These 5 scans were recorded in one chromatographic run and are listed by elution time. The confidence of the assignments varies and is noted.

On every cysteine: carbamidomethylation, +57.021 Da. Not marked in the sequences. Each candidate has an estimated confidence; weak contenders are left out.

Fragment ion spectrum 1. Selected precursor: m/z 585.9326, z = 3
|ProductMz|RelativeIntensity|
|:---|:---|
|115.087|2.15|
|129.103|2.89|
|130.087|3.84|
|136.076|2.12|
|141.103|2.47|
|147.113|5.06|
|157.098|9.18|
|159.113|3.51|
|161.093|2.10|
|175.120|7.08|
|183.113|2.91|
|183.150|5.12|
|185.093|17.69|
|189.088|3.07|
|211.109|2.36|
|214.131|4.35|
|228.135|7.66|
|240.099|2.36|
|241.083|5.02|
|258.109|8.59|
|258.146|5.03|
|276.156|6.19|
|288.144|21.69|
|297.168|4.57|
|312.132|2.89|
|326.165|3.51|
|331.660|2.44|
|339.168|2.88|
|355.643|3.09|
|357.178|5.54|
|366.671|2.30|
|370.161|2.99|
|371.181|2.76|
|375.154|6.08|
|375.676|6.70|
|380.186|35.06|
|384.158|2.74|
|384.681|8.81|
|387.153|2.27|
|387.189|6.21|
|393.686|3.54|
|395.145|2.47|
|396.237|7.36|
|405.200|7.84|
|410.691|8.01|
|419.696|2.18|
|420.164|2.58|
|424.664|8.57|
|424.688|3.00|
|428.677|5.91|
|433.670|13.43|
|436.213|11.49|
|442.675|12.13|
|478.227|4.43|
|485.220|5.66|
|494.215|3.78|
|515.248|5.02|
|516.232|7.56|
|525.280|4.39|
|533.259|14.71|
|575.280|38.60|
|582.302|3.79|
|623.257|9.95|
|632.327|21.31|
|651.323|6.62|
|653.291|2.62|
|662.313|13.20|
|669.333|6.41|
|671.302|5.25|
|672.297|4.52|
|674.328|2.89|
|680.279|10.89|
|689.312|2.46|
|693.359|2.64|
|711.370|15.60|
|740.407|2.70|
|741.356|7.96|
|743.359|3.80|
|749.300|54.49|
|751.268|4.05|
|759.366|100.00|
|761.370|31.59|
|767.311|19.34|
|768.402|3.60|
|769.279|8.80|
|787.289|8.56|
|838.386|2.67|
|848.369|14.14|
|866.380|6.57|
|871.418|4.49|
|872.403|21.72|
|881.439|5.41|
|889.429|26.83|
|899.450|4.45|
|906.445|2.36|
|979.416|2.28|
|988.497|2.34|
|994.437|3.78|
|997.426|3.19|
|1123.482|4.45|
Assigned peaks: 759.366: y7 | 575.280: y5 | 380.186: y7^2+ | 288.144: y5^2+ | 533.259: b5 | 433.670: b8-H2O^2+ | 662.313: y6 | 442.675: b8^2+ | 769.279: b7-H2O | 258.109: b3-H2O | 787.289: b7 | 741.356: y7-H2O | 516.232: b5-NH3 | 175.120: y1 | 387.189: b4-NH3 | 515.248: b5-H2O | 899.450: b9-H3PO4 | 478.227: y4 | 393.686: b8-H3PO4^2+ | 997.426: b9 | 189.088: b2 | 371.181: y7-H2O^2+ | 689.312: b7-H3PO4 | 331.660: y6^2+ | 979.416: b9-H2O | 161.093: a2
Peptide call: TSSKESS(+79.97)PIPSPTSDR
P(correct): 70%
Runners-up: TSSKES(+79.97)SPIPSPTSDR (prob. 25%)
Localization is not certain.
Protein: Spectrin beta chain, non-erythrocytic 1 (SPTBN1, Q01082)

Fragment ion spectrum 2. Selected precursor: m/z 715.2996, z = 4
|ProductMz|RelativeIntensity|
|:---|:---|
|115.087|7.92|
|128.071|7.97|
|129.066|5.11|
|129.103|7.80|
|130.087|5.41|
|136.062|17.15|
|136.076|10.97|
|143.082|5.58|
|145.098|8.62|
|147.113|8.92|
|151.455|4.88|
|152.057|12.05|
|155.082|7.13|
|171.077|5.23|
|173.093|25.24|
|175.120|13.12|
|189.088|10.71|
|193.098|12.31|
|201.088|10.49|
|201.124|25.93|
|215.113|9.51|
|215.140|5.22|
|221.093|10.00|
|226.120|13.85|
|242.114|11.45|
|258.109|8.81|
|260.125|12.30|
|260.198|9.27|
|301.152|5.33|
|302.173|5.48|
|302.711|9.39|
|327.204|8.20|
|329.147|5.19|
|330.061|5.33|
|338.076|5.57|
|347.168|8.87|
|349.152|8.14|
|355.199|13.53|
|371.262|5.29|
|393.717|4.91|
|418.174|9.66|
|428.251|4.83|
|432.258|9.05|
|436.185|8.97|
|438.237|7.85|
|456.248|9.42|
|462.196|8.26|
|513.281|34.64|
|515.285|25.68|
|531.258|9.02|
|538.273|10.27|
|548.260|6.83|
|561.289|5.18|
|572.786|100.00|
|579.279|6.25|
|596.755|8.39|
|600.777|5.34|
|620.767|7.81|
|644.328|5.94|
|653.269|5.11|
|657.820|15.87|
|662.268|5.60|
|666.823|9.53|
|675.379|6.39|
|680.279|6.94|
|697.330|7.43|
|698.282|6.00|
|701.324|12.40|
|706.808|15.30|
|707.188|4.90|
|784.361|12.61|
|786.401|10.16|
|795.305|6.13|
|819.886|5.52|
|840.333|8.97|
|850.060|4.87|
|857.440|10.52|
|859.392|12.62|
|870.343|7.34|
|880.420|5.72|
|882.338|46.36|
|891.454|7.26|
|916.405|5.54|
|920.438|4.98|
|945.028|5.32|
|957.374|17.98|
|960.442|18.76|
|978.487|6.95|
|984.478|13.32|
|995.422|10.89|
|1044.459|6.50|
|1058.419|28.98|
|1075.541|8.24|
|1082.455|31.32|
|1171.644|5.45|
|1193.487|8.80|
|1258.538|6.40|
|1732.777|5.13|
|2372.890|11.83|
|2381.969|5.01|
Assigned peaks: 201.124: y2-NH3 | 515.285: y5 | 173.093: a2 | 857.440: y9 | 201.088: b2 | 786.401: y8 | 147.113: y1 | 258.109: b3 | 129.103: y1-H2O | 870.343: b9-H3PO4 | 644.328: y6 | 130.087: y1-NH3 | 301.152: a4 | 329.147: b4
Peptide call: AEGAAT(+79.97)EEEGT(+79.97)PKESEPQAAAEPAEAK
P(correct): 35%
Runners-up: AEGAATEEEGT(+79.97)PKES(+79.97)EPQAAAEPAEAK (prob. 30%); AEGAAT(+79.97)EEEGTPKES(+79.97)EPQAAAEPAEAK (prob. 20%)
Localization is not certain.
Protein: Brain acid soluble protein 1 (BASP1, P80723)

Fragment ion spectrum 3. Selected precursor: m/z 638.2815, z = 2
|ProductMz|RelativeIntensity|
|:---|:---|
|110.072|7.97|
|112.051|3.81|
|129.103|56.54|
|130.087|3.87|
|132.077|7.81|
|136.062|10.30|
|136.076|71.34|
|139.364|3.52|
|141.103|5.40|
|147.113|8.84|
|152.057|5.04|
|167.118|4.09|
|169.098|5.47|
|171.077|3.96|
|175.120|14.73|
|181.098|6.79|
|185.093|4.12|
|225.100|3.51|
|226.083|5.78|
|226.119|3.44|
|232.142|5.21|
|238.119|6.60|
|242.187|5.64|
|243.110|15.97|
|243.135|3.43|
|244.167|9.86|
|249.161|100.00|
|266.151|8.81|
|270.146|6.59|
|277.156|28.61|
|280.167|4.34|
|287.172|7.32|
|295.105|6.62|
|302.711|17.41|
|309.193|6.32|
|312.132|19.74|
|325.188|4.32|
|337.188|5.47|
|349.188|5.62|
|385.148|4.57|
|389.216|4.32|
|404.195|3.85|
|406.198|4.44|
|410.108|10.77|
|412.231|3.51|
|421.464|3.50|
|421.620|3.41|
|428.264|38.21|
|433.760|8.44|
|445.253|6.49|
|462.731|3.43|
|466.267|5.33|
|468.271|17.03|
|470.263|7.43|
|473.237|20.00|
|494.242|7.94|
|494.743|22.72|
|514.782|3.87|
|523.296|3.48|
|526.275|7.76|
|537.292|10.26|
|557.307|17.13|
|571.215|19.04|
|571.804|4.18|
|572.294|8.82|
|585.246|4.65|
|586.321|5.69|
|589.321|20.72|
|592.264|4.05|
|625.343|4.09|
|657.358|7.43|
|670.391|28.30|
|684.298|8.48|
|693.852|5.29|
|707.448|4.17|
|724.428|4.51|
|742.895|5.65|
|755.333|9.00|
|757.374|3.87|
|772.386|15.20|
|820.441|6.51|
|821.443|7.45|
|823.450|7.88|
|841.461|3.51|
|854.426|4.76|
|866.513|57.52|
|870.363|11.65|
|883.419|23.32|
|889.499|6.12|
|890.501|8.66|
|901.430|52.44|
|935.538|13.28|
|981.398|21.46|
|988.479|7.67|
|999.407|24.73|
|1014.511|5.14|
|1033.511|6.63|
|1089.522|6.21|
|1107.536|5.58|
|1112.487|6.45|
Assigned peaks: 249.161: a2 | 136.076: imm(Y) | 129.103: y1-H2O | 901.430: y9-H3PO4 | 277.156: b2 | 999.407: y9 | 981.398: y9-H2O | 473.237: y5-H3PO4 | 571.215: y5 | 772.386: y8-H3PO4 | 870.363: y8 | 755.333: y7 | 147.113: y1 | 684.298: y6 | 657.358: y7-H3PO4 | 287.172: y3-H3PO4 | 1112.487: y10 | 586.321: y6-H3PO4 | 1014.511: y10-H3PO4 | 385.148: y3 | 406.198: b3 | 592.264: b5 | 130.087: y1-NH3
Peptide call: YIEDAIGES(+79.97)AK
P(correct): 99%
Formula: C52H83N12O23P
Calculated mass: 1274.5432 Da
Cleavages seen: 8 of 10
Protein: Vesicular glutamate transporter 1 (SLC17A7, Q9P2U7)
Residues whose order the peaks leave open: G7-E8, S9-A10

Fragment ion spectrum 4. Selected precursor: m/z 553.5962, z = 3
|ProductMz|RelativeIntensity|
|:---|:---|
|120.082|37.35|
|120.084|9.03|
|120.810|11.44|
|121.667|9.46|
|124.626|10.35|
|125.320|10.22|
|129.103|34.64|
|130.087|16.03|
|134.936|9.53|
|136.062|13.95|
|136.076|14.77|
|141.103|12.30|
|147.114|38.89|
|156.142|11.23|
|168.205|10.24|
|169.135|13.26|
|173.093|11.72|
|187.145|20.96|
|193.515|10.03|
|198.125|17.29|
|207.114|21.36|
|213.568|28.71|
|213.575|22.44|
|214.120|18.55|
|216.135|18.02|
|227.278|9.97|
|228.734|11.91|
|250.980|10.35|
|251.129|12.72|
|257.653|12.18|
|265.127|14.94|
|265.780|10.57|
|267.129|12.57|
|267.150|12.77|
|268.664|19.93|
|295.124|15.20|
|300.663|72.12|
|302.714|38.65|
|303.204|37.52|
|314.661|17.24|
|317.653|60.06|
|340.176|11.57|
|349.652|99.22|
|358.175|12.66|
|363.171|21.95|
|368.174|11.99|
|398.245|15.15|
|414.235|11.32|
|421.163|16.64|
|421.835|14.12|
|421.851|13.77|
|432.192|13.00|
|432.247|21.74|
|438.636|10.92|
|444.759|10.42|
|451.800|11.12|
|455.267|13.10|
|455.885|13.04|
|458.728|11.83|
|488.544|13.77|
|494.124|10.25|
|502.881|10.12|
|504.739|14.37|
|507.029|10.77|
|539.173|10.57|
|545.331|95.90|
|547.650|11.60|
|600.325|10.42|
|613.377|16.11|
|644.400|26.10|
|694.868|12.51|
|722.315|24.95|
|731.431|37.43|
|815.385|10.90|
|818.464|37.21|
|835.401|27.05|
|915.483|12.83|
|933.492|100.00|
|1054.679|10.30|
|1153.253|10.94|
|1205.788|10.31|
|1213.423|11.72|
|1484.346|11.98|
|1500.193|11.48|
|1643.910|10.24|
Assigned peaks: 933.492: y9 | 545.331: y5 | 147.114: y1 | 303.204: y3 | 731.431: y7 | 818.464: y8 | 129.103: y1-H2O | 644.400: y6 | 363.171: b3 | 432.247: y4 | 314.661: b6-H3PO4^2+ | 421.163: b7^2+ | 130.087: y1-NH3 | 265.127: b5-H3PO4^2+ | 432.192: b4-H3PO4 | 915.483: y9-H2O | 414.235: y4-H2O
Peptide call: M(+15.99)SKS(+79.97)PVDSSVLEGVK
P(correct): 90%
Runners-up: M(+15.99)S(+79.97)KSPVDSSVLEGVK (prob. 5%)
Localization is not certain.
Formula: C66H116N17O28PS
Calculated mass: 1657.7634 Da
Cleavages seen: 9 of 14
Protein: PEX5-related protein (PEX5L, Q8IYB4)
Residues whose order the peaks leave open: M1-K3, S4-V6, G13-V14

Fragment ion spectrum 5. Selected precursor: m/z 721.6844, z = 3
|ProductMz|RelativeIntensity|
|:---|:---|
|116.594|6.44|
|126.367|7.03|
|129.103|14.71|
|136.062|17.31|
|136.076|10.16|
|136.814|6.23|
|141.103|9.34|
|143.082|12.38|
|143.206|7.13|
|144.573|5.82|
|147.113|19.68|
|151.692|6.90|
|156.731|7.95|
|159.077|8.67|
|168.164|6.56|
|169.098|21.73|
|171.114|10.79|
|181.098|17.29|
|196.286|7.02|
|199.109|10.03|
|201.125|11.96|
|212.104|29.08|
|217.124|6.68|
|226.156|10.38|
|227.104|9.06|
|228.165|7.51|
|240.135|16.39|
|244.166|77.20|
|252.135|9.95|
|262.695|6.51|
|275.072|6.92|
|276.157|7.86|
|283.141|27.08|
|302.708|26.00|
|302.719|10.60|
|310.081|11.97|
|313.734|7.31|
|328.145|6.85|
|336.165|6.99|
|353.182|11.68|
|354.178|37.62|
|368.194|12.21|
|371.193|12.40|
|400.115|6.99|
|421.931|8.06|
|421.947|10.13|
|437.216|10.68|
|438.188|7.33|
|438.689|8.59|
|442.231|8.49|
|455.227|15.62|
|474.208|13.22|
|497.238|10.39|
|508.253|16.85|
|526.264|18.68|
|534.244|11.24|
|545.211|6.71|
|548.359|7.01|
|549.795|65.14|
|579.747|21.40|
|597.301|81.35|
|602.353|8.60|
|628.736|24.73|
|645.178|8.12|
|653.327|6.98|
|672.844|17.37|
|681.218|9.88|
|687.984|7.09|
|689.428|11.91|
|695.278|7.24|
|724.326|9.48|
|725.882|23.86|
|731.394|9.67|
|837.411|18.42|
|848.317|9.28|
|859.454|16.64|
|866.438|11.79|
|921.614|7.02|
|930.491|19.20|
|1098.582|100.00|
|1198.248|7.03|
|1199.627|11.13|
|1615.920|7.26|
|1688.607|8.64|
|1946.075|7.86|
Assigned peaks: 1098.582: y11 | 597.301: b8-H3PO4 | 244.166: y2 | 549.795: y11^2+ | 354.178: b5-H3PO4 | 212.104: b3-H3PO4 | 283.141: b4-H3PO4 | 725.882: y15-H2O^2+ | 169.098: internal AP | 147.113: y1 | 930.491: y9 | 526.264: b7-H3PO4 | 181.098: internal PT-H2O | 859.454: y8 | 240.135: internal AAP | 455.227: b6-H3PO4 | 129.103: y1-H2O | 371.193: internal PTAT | 143.082: b2 | 368.194: internal PAAQ | 310.081: b3 | 866.438: b11-H3PO4 | 1199.627: y12 | 171.114: internal PT-CO | 497.238: internal PAAQE | 226.156: y2-H2O | 199.109: internal PT | 731.394: y7 | 141.103: internal AP-CO | 159.077: internal GT | 602.353: y6 | 695.278: b8
Peptide call: AAS(+79.97)AATAAPTATPAAQESGTIPK
P(correct): 95%
Formula: C88H148N25O36P
Calculated mass: 2162.0256 Da
Cleavages seen: 11 of 22
Protein: Alkyldihydroxyacetonephosphate synthase, peroxisomal (AGPS, O00116)
Residues whose order the peaks leave open: A4-A8, P9-A11, P13-A14, S18-I21

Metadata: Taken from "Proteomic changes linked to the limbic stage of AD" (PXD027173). The sample originates from Homo sapiens. Postmortem brain regions affected in the limbic stage of Alzheimer's disease (Braak III-IV) were compared with control brains by global proteomics, acetylation stoichiometry and phosphoproteomics. The regions are total hippocampus, CA1, entorhinal cortex and perirhinal cortex. Only 7 runs are deposited here, all from Alzheimer's disease tissue, mostly phosphoproteome runs. The sample: material: brain tissue, perirhinal cortex; clinical group: Alzheimer's disease (Braak stage III-IV); extract: Fe(III)-IMAC phosphopeptide enrichment. The proteins underwent trypsin digestion. Fragment spectra were generated by HCD and measured on Q Exactive HF.